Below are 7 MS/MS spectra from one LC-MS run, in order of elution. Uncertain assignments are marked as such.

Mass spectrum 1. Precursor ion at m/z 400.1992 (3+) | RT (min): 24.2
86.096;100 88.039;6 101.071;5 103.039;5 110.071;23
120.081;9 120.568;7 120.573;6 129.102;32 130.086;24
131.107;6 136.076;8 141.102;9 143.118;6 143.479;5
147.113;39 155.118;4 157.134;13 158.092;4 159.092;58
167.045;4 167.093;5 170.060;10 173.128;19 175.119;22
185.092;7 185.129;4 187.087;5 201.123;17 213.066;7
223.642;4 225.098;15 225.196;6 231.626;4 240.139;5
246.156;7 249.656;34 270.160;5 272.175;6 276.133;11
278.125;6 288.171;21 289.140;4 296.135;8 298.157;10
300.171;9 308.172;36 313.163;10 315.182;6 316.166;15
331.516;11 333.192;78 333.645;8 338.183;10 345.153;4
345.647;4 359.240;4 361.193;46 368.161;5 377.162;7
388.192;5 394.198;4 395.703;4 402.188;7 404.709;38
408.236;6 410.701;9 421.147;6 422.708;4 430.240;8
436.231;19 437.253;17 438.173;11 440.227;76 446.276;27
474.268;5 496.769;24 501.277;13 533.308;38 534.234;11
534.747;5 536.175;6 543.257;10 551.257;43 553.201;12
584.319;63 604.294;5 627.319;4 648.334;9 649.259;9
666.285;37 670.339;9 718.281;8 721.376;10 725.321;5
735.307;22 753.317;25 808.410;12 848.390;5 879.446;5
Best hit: IH(cam)QDDSLWK
Estimated probability: 65%
Runners-up: (cam)-IHQDDSLWK (prob. 5%)
Localization is not certain.
Fragment ions, taking the likeliest candidate: 147.113 y1+ | 333.192 y2+ | 446.276 y3+ | 223.642 y3++ | 533.308 y4+ | 648.334 y5+ | 543.257 y8++ | 308.172 b2+ | 436.231 b3+ | 551.257 b4+ | 276.133 b4++ | 666.285 b5+ | 333.645 b5++ | 753.317 b6+ | 377.162 b6++ | 129.102 y1-H2O+ | 130.086 y1-NH3+ | 315.182 y2-H2O+ | 316.166 y2-NH3+ | 534.234 b4-NH3+ | 649.259 b5-NH3+ | 735.307 b6-H2O+ | 368.161 b6-H2O++ | 848.390 b7-H2O+ | 408.236 a3+ | 725.321 a6+ | 394.198 precursor-H2O+++ | 173.128 SL-CO internal | 201.123 SL internal | 272.175 LW-CO internal | 300.171 LW internal | 438.173 H(cam)QD internal | 553.201 H(cam)QDD internal | 86.096 L/I immonium | 88.039 D immonium | 101.071 Q immonium | 110.071 H immonium | 159.092 W immonium

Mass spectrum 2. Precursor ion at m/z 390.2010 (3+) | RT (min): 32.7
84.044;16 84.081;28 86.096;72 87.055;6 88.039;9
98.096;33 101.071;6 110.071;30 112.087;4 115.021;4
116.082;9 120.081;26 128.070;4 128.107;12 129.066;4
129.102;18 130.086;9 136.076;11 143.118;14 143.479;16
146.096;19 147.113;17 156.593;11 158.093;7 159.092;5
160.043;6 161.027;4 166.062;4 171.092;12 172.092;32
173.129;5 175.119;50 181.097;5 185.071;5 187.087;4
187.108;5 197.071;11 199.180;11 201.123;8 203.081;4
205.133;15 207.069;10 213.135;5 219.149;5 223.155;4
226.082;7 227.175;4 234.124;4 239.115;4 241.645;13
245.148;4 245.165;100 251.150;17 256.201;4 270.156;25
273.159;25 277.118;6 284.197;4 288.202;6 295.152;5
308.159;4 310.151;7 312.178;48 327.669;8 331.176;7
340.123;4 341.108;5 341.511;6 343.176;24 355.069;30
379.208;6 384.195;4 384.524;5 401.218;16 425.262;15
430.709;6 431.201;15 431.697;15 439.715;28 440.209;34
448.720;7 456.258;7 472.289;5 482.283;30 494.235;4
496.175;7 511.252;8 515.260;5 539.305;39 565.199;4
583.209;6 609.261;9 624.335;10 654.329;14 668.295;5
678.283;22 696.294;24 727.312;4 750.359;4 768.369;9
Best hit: (+26)-FVQNDGGLHR
Estimated probability: 85%
Runners-up: none found
Fragment ions: 175.119 y1+ | 312.178 y2+ | 156.593 y2++ | 425.262 y3+ | 213.135 y3++ | 482.283 y4+ | 241.645 y4++ | 539.305 y5+ | 270.156 y5++ | 654.329 y6+ | 327.669 y6++ | 768.369 y7+ | 448.720 y8++ | 273.159 b2+ | 401.218 b3+ | 515.260 b4+ | 158.093 y1-NH3+ | 295.152 y2-NH3+ | 750.359 y7-H2O+ | 439.715 y8-H2O++ | 440.209 y8-NH3++ | 146.096 a1+ | 245.165 a2+ | 384.195 precursor-H2O+++ | 384.524 precursor-NH3+++ | 223.155 LH-CO internal | 251.150 LH internal | 84.044 Q-NH3 immonium | 86.096 L/I immonium | 87.055 N immonium | 88.039 D immonium | 101.071 Q immonium | 110.071 H immonium | 112.087 R-NH3 immonium | 120.081 F immonium

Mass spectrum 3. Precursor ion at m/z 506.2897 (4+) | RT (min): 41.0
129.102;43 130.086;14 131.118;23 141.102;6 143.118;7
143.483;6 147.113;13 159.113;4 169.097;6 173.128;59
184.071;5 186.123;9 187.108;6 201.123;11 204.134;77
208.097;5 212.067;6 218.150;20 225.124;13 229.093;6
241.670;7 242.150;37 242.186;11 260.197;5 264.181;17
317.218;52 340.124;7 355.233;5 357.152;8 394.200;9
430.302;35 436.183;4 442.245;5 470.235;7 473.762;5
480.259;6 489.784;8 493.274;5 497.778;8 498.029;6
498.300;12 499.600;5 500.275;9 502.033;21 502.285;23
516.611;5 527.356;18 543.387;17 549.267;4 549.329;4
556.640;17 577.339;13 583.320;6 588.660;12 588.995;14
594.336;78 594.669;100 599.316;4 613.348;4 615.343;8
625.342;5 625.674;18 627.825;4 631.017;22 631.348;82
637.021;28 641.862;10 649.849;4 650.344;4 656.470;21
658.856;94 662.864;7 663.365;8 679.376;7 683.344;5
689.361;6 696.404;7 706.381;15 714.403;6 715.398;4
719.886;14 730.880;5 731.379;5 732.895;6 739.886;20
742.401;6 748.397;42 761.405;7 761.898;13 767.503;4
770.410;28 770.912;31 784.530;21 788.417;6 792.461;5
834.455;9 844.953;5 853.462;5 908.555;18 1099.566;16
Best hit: none found

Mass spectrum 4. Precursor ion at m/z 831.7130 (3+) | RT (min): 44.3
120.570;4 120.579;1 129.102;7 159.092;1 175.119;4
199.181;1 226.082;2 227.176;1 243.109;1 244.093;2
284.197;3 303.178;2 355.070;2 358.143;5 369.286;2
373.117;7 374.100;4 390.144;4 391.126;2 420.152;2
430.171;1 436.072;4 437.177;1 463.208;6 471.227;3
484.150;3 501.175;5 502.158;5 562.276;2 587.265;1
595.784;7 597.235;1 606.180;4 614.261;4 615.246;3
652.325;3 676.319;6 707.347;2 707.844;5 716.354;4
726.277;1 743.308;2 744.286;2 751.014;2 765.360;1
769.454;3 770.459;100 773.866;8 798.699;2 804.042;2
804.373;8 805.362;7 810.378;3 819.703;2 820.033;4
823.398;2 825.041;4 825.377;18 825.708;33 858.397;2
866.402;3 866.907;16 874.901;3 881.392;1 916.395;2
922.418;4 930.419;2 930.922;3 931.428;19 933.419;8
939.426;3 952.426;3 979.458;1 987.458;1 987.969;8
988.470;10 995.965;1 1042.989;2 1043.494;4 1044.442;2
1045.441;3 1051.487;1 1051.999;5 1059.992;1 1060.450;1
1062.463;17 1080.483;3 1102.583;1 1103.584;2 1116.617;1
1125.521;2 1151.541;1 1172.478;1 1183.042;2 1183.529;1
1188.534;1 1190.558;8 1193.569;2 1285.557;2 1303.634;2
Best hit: QN(deam)M(ox)QLEWDQLKEQENVC(cam)QR
Estimated probability: 80%
Runners-up: Q(deam)NM(ox)QLEWDQLKEQENVC(cam)QR (prob. 20%)
Localization is not certain.
Fragment ions, taking the likeliest candidate: 175.119 y1+ | 303.178 y2+ | 463.208 y3+ | 562.276 y4+ | 676.319 y5+ | 805.362 y6+ | 933.419 y7+ | 1062.463 y8+ | 1190.558 y9+ | 595.784 y9++ | 1303.634 y10+ | 652.325 y10++ | 716.354 y11++ | 773.866 y12++ | 866.907 y13++ | 931.428 y14++ | 987.969 y15++ | 1051.999 y16++ | 1125.521 y17++ | 244.093 b2+ | 391.126 b3+ | 916.395 y7-NH3+ | 1045.441 y8-NH3+ | 587.265 y9-NH3++ | 707.347 y11-H2O++ | 707.844 y11-NH3++ | 765.360 y12-NH3++ | 858.397 y13-NH3++ | 922.418 y14-H2O++ | 979.458 y15-NH3++ | 1042.989 y16-H2O++ | 1043.494 y16-NH3++ | 226.082 b2-H2O+ | 373.117 b3-H2O+ | 374.100 b3-NH3+ | 501.175 b4-H2O+ | 502.158 b4-NH3+ | 614.261 b5-H2O+ | 615.246 b5-NH3+ | 743.308 b6-H2O+ | 744.286 b6-NH3+ | 1172.478 b9-H2O+ | 1285.557 b10-H2O+ | 810.378 precursor-CH4SO+++ | 825.708 precursor-H2O+++ | 430.171 WDQ internal | 159.092 W immonium | 988.470 y15++ M+1

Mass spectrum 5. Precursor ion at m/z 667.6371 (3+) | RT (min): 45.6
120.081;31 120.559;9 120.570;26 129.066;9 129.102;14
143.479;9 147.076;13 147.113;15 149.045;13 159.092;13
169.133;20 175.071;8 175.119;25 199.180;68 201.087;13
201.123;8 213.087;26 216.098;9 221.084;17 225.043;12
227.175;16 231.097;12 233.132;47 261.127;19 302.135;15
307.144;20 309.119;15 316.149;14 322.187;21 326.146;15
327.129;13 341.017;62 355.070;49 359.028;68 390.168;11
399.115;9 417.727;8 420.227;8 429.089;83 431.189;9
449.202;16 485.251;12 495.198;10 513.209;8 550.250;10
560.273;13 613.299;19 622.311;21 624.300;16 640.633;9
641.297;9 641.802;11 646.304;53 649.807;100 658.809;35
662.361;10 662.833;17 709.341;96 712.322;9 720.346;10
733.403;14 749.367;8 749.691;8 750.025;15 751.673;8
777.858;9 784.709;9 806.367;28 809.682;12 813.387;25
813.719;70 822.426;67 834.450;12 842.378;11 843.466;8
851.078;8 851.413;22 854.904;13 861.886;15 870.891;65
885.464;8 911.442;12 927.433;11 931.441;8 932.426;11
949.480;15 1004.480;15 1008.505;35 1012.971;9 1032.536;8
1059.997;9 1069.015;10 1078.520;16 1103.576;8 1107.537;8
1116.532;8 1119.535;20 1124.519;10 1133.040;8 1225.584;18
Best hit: M(ox)LED(cam)DVFEDTANKIC(cam)K
Estimated probability: 60%
Runners-up: M(ox)LE(cam)DDVFEDTANKIC(cam)K (prob. 5%); M(ox)LEDD(cam)VFEDTANKIC(cam)K (prob. 5%)
Localization is not certain.
Fragment ions, taking the likeliest candidate: 147.113 y1+ | 307.144 y2+ | 420.227 y3+ | 662.361 y5+ | 733.403 y6+ | 834.450 y7+ | 417.727 y7++ | 949.480 y8+ | 1078.520 y9+ | 1225.584 y10+ | 613.299 y10++ | 662.833 y11++ | 720.346 y12++ | 806.367 y13++ | 870.891 y14++ | 927.433 y15++ | 261.127 b2+ | 390.168 b3+ | 129.102 y1-H2O+ | 861.886 y14-H2O++ | 233.132 a2+ | 646.304 precursor-CH4SO+++ | 120.081 F immonium

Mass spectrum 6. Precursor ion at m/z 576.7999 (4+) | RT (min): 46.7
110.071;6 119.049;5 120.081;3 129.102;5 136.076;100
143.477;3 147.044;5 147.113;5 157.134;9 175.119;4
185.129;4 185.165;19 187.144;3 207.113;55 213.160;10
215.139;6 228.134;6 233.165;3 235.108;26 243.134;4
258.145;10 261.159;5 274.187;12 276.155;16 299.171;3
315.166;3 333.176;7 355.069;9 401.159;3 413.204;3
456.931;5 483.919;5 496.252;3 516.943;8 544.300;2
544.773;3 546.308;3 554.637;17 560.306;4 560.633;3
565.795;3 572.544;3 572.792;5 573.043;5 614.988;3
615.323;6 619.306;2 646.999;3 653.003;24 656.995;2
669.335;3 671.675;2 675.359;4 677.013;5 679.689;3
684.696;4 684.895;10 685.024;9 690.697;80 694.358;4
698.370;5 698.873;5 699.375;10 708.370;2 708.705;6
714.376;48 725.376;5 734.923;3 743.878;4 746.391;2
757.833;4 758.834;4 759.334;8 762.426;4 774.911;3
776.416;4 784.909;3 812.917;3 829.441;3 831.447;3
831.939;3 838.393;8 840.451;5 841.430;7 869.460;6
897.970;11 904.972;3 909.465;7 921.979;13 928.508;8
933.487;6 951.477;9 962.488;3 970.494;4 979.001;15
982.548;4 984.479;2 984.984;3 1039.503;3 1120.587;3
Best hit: YALNYQRPPLHIDK(cam)FDEK
Estimated probability: 35%
Runners-up: YALNYQRPPLHID(cam)KFDEK (prob. 15%); YALNYQRPPLHIDKFD(cam)EK (prob. 15%)
Localization is not certain.
Fragment ions, taking the likeliest candidate: 147.113 y1+ | 276.155 y2+ | 838.393 y6+ | 951.477 y7+ | 544.773 y8++ | 698.370 y11++ | 776.416 y12++ | 840.451 y13++ | 560.633 y13+++ | 921.979 y14++ | 614.988 y14+++ | 979.001 y15++ | 653.003 y15+++ | 690.697 y16+++ | 714.376 y17+++ | 235.108 b2+ | 909.465 b7+ | 677.013 b16+++ | 129.102 y1-H2O+ | 258.145 y2-H2O+ | 831.447 y13-H2O++ | 831.939 y13-NH3++ | 970.494 y15-NH3++ | 207.113 a2+ | 572.544 precursor-NH3++++ | 157.134 AL-CO internal | 185.129 AL internal | 228.134 LN internal | 299.171 ALN internal | 110.071 H immonium | 120.081 F immonium | 136.076 Y immonium | 572.792 precursor-NH3++++ M+1 | 573.043 precursor-NH3++++ M+2 | 615.323 y14+++ M+1 | 698.873 y11++ M+1

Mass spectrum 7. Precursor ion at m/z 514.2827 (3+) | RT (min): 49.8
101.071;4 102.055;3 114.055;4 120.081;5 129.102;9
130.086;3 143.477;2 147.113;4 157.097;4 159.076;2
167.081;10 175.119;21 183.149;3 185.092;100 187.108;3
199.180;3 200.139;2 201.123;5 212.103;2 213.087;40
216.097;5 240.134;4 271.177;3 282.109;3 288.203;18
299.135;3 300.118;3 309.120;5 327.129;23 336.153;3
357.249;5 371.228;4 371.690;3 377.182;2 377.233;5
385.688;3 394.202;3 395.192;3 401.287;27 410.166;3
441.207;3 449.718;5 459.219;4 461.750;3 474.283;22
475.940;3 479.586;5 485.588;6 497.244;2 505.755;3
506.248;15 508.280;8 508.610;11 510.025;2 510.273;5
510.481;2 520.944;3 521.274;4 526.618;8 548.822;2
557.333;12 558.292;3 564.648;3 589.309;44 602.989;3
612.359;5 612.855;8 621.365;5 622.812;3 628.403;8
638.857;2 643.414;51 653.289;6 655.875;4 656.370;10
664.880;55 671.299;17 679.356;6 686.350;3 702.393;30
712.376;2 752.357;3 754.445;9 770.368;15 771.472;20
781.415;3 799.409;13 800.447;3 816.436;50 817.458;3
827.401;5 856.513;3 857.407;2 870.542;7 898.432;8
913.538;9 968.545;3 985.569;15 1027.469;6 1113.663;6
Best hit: (+26)-DASQKDVQELLLR
Estimated probability: 80%
Runners-up: none found
Fragment ions: 175.119 y1+ | 288.203 y2+ | 401.287 y3+ | 643.414 y5+ | 771.472 y6+ | 870.542 y7+ | 985.569 y8+ | 1113.663 y9+ | 557.333 y9++ | 621.365 y10++ | 664.880 y11++ | 213.087 b2+ | 300.118 b3+ | 671.299 b6+ | 336.153 b6++ | 770.368 b7+ | 385.688 b7++ | 898.432 b8+ | 449.718 b8++ | 1027.469 b9+ | 271.177 y2-NH3+ | 754.445 y6-NH3+ | 377.233 y6-H2O++ | 968.545 y8-NH3+ | 548.822 y9-NH3++ | 612.359 y10-H2O++ | 612.855 y10-NH3++ | 655.875 y11-H2O++ | 656.370 y11-NH3++ | 282.109 b3-H2O+ | 410.166 b4-H2O+ | 653.289 b6-H2O+ | 752.357 b7-H2O+ | 441.207 b8-NH3++ | 114.055 a1+ | 185.092 a2+ | 508.280 precursor-H2O+++ | 508.610 precursor-NH3+++ | 159.076 AS internal | 216.097 SQ internal | 459.219 SQKD internal | 101.071 Q immonium | 102.055 E immonium

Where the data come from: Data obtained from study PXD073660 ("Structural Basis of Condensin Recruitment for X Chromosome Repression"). The sample derives from Caenorhabditis elegans. Proteins were cut into peptides with trypsin. Note that the instrument was Orbitrap Ascend.